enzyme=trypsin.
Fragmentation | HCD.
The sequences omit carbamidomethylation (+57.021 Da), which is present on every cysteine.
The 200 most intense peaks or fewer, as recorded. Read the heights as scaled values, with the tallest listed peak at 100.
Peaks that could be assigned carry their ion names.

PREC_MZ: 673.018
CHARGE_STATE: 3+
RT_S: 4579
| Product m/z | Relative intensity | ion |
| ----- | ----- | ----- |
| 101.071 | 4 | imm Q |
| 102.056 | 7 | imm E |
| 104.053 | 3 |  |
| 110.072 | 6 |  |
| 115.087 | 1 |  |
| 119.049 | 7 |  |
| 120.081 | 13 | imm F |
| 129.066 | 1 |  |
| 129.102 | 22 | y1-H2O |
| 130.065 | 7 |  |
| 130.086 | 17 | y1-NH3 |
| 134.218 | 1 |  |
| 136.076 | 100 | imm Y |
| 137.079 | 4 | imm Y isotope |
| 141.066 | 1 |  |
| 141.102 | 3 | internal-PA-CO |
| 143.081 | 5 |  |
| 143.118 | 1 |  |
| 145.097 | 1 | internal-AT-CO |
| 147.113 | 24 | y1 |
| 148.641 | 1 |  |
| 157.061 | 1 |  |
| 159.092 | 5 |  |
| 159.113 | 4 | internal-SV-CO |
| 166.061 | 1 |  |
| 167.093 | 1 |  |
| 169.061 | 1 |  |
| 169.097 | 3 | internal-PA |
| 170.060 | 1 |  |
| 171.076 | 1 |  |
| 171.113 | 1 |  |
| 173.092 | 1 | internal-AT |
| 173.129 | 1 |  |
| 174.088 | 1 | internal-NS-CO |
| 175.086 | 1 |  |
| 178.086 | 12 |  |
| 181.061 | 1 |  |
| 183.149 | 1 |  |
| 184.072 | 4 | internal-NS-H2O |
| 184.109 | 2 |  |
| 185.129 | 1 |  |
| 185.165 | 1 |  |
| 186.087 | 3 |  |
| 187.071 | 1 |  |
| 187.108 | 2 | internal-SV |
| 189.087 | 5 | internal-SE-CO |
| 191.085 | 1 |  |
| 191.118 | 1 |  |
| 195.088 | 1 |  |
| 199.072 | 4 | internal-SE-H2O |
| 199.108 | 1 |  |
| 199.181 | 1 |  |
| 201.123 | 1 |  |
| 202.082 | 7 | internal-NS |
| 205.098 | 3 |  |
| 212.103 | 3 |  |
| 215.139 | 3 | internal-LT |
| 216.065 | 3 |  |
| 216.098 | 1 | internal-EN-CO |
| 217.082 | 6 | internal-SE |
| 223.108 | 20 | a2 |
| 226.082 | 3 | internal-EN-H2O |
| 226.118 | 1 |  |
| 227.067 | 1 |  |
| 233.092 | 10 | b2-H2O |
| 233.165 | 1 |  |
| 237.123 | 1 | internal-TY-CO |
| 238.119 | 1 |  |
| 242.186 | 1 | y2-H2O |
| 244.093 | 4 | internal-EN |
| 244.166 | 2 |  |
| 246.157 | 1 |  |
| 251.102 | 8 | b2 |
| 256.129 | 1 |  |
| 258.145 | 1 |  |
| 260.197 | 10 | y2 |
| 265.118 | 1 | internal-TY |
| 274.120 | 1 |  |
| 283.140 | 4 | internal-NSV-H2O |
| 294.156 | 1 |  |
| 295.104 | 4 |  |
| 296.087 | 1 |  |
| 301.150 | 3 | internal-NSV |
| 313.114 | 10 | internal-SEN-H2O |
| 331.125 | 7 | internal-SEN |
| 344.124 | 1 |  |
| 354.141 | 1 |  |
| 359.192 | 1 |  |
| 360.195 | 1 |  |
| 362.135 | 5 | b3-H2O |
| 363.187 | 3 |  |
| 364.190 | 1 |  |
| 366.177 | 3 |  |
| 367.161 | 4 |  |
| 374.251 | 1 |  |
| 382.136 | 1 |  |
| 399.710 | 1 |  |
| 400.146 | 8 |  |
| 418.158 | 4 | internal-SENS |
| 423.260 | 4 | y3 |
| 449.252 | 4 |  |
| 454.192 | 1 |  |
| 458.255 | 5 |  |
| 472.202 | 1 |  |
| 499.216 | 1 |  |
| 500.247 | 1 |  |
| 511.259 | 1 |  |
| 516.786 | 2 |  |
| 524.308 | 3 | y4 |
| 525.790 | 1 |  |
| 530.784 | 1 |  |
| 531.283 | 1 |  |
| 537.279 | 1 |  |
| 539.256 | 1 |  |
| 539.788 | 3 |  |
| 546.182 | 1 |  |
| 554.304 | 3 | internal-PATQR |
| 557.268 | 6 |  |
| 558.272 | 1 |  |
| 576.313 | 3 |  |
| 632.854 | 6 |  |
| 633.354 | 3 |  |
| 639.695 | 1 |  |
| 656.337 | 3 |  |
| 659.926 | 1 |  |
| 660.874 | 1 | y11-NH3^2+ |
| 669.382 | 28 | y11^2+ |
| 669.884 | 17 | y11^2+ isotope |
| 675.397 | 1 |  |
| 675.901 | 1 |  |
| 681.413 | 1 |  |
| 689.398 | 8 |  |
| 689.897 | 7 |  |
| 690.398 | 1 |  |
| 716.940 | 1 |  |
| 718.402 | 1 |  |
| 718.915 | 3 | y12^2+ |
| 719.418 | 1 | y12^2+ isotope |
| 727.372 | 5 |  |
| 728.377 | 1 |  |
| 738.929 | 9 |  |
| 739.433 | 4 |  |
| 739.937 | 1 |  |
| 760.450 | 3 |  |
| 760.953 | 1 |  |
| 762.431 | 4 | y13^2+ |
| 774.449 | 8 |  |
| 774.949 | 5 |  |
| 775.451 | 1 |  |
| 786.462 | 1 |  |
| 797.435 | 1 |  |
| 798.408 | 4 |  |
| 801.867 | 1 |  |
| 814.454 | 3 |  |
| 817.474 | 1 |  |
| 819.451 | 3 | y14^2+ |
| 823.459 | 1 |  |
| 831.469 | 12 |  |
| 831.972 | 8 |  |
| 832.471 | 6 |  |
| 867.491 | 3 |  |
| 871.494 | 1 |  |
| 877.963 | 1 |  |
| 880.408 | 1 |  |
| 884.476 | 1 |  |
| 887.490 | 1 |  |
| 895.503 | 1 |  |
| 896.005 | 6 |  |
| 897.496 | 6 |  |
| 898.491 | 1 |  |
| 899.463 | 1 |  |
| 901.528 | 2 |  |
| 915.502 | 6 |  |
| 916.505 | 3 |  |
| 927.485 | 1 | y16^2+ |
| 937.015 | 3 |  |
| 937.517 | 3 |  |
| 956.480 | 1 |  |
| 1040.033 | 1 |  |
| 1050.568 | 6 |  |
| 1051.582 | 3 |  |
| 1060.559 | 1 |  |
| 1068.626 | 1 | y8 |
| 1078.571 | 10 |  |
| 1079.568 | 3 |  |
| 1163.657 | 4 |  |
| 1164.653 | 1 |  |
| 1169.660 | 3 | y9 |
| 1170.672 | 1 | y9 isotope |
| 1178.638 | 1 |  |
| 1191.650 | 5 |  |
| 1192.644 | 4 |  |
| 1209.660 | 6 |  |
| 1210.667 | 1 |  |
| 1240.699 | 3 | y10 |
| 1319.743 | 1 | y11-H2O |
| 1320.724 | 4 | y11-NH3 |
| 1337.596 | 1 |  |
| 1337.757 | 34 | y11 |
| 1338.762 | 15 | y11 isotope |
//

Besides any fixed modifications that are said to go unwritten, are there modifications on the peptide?
The answer is no.

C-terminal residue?
Lysine, written K.

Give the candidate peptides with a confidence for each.
1. YSENSVPATQRFLTYLK, 99%

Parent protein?
Gene model 561, (NCBI) (Smim26, Q3V460), residues 81 to 97.

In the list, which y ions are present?
y1, y2, y3, y4, y8, y9, y10, y11, y12, y13, y14 and y16.

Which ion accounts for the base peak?
m/z 136.076 corresponds to imm Y, i.e. the immonium ion of tyrosine.